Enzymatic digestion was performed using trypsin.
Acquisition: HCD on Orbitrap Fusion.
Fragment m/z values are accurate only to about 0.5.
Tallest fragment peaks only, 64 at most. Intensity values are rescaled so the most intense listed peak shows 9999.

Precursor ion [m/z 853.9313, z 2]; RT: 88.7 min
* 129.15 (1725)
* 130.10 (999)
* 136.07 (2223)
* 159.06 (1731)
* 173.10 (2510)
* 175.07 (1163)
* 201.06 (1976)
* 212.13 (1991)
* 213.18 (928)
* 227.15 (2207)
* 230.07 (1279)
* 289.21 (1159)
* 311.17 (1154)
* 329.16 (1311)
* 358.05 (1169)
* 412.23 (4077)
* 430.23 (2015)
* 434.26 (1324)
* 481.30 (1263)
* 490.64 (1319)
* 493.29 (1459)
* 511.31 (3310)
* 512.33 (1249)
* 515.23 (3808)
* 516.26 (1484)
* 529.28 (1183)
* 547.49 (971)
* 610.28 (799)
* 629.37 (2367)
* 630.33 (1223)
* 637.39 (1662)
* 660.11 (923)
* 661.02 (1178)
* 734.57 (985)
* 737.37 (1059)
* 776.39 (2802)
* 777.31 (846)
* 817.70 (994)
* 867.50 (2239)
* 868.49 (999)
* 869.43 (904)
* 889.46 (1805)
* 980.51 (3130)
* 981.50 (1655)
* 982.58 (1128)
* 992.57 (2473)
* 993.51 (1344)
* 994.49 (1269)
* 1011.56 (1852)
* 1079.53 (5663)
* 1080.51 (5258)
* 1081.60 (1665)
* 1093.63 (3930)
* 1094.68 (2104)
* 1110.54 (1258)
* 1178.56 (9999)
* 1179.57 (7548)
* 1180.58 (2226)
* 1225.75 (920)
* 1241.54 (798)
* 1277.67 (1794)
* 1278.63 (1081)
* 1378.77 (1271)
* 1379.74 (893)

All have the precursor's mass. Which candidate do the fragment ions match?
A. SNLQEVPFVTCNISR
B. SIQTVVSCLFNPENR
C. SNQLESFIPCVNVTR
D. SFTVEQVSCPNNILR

B fits best. b and y ions with a match: 1 for A, 15 for B, 1 for C and 5 for D.

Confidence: high, 99%
Peak assignments: y1 175.07 | y2 289.21 | y4 515.23 | y5 629.37 | y6 776.39 | y7 889.46 | y8 992.57 | y9 1079.53 | y10 1178.56 | y11 1277.67 | y12 1378.77 | b2 201.06 | b3 329.16 | b4 430.23 | b5 529.28 | b3-H2O 311.17 | b4-H2O 412.23 | b5-H2O 511.31 | b6-H2O 610.28 | a2 173.10 | y4+i 516.26 | y5+i 630.33 | y6+i 777.31 | y8+i 993.51 | y10+i 1179.57 | y11+i 1278.63 | y12+i 1379.74